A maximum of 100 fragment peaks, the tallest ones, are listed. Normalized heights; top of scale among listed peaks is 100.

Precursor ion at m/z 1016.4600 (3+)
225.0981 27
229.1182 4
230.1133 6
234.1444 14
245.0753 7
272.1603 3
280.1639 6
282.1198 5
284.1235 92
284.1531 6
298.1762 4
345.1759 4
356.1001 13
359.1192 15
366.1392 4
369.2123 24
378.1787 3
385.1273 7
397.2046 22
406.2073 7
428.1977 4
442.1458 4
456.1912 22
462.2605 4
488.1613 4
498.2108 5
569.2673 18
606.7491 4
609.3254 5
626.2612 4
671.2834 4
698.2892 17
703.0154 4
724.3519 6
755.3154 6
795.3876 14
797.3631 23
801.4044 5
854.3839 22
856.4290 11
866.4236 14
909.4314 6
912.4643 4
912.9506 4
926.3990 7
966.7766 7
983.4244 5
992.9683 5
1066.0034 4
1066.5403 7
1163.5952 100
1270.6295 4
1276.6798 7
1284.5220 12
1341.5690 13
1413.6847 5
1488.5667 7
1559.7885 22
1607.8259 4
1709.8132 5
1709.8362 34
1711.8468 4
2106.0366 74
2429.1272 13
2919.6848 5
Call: SHC[Carbamidomethyl]IAEVE[Carbamidomethyl]NDEM[Oxidation]PADLPSLAADFVESK
Probability correct: 0.25
Close rivals: SHC[Carbamidomethyl]IAE[Carbamidomethyl]VENDEM[Oxidation]PADLPSLAADFVESK 0.25; SHC[Carbamidomethyl]IAEVEND[Carbamidomethyl]EM[Oxidation]PADLPSLAADFVESK 0.15
The fragments leave the site open.
Interpreted peaks (best match):
ion	m/z
y2	234.1444
y4	462.2605
y5	609.3254
y6	724.3519
y7	795.3876
y8	866.4236
y10	1066.5403
y11	1163.5952
y12	1276.6798
y15	1559.7885
b2	225.0981
b3	385.1273
b4	498.2108
b6	698.2892
b7	797.3631
b8	983.4244
b10(2+)	606.7491
b12	1488.5667
y3-18	345.1759
y17-18(2+)	909.4314
int. SLA	272.1603
int. LPS-18	280.1639
int. PAD	284.1235
int. LPS	298.1762
int. NDE	359.1192
int. PSLA	369.2123
int. PADL	397.2046

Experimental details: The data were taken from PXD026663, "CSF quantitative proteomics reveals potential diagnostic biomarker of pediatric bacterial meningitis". Sample from Homo sapiens. Sample details: material: cerebrospinal fluid. Digestion: trypsin. Source instrument: Q Exactive. Fragment peaks have been charge-reduced to 1+ wherever their charge could be determined.